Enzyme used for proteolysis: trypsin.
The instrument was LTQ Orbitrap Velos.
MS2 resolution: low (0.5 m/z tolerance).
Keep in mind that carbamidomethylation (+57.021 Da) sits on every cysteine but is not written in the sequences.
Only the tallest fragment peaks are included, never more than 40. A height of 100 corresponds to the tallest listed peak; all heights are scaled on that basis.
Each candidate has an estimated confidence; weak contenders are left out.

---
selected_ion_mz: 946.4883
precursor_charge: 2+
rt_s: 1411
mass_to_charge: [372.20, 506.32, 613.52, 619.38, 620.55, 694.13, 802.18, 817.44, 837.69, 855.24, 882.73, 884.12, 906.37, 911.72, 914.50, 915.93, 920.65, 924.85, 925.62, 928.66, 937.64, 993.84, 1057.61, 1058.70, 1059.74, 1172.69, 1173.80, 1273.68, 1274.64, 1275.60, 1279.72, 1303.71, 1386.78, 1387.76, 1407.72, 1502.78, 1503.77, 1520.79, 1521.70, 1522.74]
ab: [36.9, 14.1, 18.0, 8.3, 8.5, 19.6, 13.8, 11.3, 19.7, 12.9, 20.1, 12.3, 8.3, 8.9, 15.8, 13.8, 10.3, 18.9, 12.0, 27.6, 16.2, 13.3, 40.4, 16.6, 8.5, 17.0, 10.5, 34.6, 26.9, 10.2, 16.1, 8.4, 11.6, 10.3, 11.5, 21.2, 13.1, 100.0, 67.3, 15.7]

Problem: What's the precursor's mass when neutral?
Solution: Applying (m/z − 1.00728) × 2 yields 1890.962 Da.

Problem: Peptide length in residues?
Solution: Peptide length = 17 residues.

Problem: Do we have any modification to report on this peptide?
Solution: No modifications to list.

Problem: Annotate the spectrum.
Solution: 372.20 y3 +PKK | 613.52 y5 +KI | 1057.61 y9 | 1172.69 y10 +D | 1273.68 y11 +T | 1386.78 y12 +I | 694.13 y12++ | 802.18 y14++ +TD | 837.69 y15++ +A | 506.32 b5 | 619.38 b6 +I | 906.37 b9 +TDA | 1279.72 b12 +EED | 1407.72 b13 +K | 1520.79 b14 +I | 817.44 b8-H2O | 1502.78 b14-H2O | 937.64 parent-H2O++ | 1058.70 y9 13C | 1173.80 y10 13C | 1274.64 y11 13C | 1387.76 y12 13C | 1521.70 b14 13C

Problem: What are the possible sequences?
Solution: AFATDITDAEEDKIPKK (almost certain)

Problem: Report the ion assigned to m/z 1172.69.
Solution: The peak at m/z 1172.69 is y10: the last 10 residues (DAEEDKIPKK), charge 1+.

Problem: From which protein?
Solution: S-arrestin (Sag, P15887), residues 152 to 168.

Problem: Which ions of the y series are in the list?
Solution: y3, y5, y9, y10, y11, y12, y14 and y15.